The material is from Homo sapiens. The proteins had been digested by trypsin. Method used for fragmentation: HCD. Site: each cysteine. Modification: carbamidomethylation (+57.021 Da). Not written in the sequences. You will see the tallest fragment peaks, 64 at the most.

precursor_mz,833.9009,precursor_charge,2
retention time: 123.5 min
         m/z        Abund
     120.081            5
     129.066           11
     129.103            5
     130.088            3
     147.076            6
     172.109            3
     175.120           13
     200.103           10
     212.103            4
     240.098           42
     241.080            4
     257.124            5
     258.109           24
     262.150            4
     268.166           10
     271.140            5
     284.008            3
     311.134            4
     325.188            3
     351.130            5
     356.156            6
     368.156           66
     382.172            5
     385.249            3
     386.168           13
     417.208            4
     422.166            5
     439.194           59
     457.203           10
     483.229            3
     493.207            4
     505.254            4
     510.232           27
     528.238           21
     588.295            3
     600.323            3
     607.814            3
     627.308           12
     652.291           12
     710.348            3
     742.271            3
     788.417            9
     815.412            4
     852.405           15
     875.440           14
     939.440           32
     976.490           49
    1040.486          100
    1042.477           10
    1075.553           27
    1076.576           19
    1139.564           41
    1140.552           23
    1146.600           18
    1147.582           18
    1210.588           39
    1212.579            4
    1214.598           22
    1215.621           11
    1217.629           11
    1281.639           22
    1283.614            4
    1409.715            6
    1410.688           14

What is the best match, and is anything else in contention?
EQQAAVTSSIM[Oxidation]QAMR
How sure: firm

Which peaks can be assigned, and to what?
172.109 (QA-CO internal) | 175.120 (y1) | 200.103 (QA internal) | 240.098 (b2-H2O) | 241.080 (b2-NH3) | 257.124 (QQ internal) | 258.109 (b2) | 271.140 (QAA internal) | 368.156 (b3-H2O) | 386.168 (b3) | 439.194 (b4-H2O) | 457.203 (b4) | 505.254 (y4) | 510.232 (b5-H2O) | 528.238 (b5) | 588.295 (y5-CH4SO) | 627.308 (b6) | 652.291 (y5) | 710.348 (b7-H2O) | 852.405 (y7) | 875.440 (y8-CH4SO) | 939.440 (y8) | 976.490 (y9-CH4SO) | 1040.486 (y9) | 1075.553 (y10-CH4SO) | 1139.564 (y10) | 1146.600 (y11-CH4SO) | 1210.588 (y11) | 1217.629 (y12-CH4SO) | 1281.639 (y12)